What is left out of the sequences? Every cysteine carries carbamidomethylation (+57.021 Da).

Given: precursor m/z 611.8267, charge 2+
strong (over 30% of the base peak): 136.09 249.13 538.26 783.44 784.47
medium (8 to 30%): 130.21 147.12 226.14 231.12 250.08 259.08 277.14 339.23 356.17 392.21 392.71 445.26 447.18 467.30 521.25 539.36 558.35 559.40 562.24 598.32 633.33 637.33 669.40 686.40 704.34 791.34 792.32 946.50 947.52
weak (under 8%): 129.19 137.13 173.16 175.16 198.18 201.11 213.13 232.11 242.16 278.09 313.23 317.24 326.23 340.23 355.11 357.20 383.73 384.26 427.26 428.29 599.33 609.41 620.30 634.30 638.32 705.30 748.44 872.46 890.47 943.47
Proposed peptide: EFYPQLQAVK
Chance of being right: 0.99
Modifications: none
Share of listed intensity explained: 53%
Bonds covered: 7 of 9
From protein: Thioredoxin domain (Tery_2864, Q110N7)
Location: 178-187
Ions assigned: [(147.12, "y1"), (317.24, "y3"), (445.26, "y4"), (558.35, "y5"), (686.40, "y6"), (783.44, "y7"), (392.21, "y7^2+"), (946.50, "y8"), (277.14, "b2"), (129.19, "y1-18"), (427.26, "y4-18"), (428.29, "y4-17"), (669.40, "y6-17"), (259.08, "b2-18"), (249.13, "a2"), (637.33, "a5"), (136.09, "imm(Y)"), (559.40, "y5 isotope"), (784.47, "y7 isotope"), (947.52, "y8 isotope")]

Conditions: Taxonomy: Trichodesmium erythraeum IMS101. Recorded for this sample: strain: IMS101. Digestion was done with trypsin. Mass spectrometer: Orbitrap Fusion. MS2 resolution: low (0.5 m/z tolerance).